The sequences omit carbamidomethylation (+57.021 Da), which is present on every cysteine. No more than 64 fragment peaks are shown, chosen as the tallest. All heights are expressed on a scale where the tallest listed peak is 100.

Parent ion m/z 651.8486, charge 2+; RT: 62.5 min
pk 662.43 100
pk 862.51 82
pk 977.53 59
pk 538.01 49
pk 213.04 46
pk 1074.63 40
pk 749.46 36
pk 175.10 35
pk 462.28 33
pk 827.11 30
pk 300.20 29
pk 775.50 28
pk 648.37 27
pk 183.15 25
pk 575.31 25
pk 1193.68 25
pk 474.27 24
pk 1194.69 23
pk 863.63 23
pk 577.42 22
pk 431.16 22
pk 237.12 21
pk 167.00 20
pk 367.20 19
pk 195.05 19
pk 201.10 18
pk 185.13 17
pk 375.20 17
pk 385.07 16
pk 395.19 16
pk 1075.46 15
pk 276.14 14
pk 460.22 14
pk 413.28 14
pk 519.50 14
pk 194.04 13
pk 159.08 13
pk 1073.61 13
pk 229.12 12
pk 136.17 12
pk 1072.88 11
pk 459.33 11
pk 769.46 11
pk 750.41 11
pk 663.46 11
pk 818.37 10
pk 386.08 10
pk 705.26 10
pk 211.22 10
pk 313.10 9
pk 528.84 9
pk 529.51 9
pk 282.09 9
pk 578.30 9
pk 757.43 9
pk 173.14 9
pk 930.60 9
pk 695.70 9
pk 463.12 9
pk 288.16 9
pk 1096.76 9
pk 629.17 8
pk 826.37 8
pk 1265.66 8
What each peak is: y1+ = 175.10 | y2+ = 276.14 | y3+ = 375.20 | y4+ = 474.27 | y5+ = 575.31 | y6+ = 662.43 | y7+ = 775.50 | y8+ = 862.51 | y9+ = 977.53 | y10+ = 1074.63 | y10++ = 538.01 | b2+ = 229.12 | y7-H2O+ = 757.43 | a2+ = 201.10 | a4+ = 413.28 | y6+ 13C = 663.46 | y8+ 13C = 863.63 | y10+ 13C = 1075.46
Putative peptide: LDPDSLSTVVTR [very high]
Mods: none | Elemental formula: C55H95N15O21 | Monoisotopic mass: 1301.6827 Da | Precursor mass error: -0.0 ppm | Cleavages seen: 10 of 11 | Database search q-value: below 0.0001 | From protein: Aminopeptidase N (MSMEI_4573, I7FI17) | Position in protein: 546-557 | Species: Mycolicibacterium smegmatis | Precursor neutral mass: 1301.683 Da | Order not fixed by the main ion series: L1-D2

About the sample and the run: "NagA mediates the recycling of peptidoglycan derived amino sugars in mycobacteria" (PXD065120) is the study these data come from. The sample derives from Mycolicibacterium smegmatis. The proteins underwent trypsin digestion. Acquisition was done on Orbitrap Fusion. Low-resolution MS/MS; allow 0.5 m/z on fragment masses.